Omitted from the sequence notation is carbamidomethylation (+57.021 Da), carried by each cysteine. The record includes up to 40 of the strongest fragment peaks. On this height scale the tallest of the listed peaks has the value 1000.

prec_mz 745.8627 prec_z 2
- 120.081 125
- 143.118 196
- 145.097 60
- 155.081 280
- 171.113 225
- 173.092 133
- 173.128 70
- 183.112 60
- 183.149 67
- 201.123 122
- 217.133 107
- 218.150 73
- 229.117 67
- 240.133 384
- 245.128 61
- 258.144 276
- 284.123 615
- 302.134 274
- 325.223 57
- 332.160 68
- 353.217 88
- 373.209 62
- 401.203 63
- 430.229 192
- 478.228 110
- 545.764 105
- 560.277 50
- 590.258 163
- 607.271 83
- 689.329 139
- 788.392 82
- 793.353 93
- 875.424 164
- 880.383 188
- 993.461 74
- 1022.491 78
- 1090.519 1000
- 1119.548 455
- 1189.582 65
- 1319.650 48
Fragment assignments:
478.228	y4
607.271	y5
793.353	y6
880.383	y7
993.461	y8
1090.519	y9
545.764	y9²⁺
1189.582	y10
173.092	b2
302.134	b3
401.203	b4
155.081	b2-H2O
284.123	b3-H2O
145.097	a2
373.209	a4
173.128	int. LS-CO
183.112	int. LS-H2O
201.123	int. LS
229.117	int. EV
120.081	imm F
First choice: ATEVPLSWESFN[-17.0265]K
Confidence in the match: 70%
Neutral mass: 1489.711 Da

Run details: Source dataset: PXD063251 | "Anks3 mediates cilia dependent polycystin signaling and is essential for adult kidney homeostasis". Taxon: Mus musculus. Experimental condition: strain: Pkd1 flox/flox; Pax8rtTA; TetOCre; material: primary kidney cell culture; extract: anti-Anks3 immunoprecipitate, 75 kDa gel band. The digest was prepared with trypsin. Note that the instrument was Q Exactive Plus.